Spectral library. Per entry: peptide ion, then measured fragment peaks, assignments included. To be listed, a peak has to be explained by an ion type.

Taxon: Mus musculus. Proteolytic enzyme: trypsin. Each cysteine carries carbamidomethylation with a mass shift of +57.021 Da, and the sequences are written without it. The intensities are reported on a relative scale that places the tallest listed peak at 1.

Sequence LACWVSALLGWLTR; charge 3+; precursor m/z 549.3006
159.092  0.270 immonium W
175.119  0.136 y1
215.140  0.100 internal-LT
244.107  0.134 internal-GW
276.167  0.123 y2
345.156  0.096 b3
389.249  0.167 y3
575.333  0.210 y4
632.350  1.000 y5
745.436  0.425 y6
788.385  0.106 b7
1016.596  0.089 y9
Confidence in the match: very high, 99%